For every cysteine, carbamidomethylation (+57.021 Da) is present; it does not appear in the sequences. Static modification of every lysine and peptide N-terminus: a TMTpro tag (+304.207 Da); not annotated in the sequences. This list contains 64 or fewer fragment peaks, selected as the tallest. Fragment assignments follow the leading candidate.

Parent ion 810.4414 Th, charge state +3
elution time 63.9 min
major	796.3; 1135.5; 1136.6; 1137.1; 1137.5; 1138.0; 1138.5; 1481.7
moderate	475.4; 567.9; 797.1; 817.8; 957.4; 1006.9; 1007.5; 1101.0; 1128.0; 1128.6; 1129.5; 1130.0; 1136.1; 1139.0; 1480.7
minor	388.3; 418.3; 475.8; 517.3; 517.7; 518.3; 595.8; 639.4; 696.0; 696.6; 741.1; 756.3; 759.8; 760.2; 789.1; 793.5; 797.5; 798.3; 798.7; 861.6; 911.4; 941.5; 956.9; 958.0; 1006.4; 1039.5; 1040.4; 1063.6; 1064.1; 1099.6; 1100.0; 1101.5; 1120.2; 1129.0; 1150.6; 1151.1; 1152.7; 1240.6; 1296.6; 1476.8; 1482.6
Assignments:
418.3,b1+
475.4,b3++
517.3,b2+
567.9,y9-H2O++ or b5++
595.8,b6++
639.4,b7++
696.0,b8++
741.1,y13++
760.2,b9++
796.3,y6+
797.1,y6+ isotope
817.8,b10++
911.4,y7+
957.4,y14++
1006.9,y15++
1039.5,y8+
1040.4,y8+ isotope
1128.0,b15++
1152.7,y9+
1296.6,y11+
1480.7,y13+
Peptide matches:
1. LVKPSGSLQDSCSWTR [0.99]
Molecular formula: C93[13C]14H175N25[15N]4O32S | Precursor error: -0.2 ppm | Backbone bonds with an ion: 10 of 15 | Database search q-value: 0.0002 | Protein match: Competence-like protein (KY5_2290, A0A291Q6Y2) | Residues: 132-147 | Species: Streptomyces formicae | Precursor neutral mass: 2428.302 Da

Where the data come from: The sample was taken from Streptomyces formicae. Sample details: material: whole-cell biomass; medium: SFM agar; time: 5 days growth. Proteins were cut into peptides with trypsin. For these measurements the instrument was Orbitrap Eclipse and fragmentation was done by CID. The fragment scans are low resolution (about ±0.5 m/z).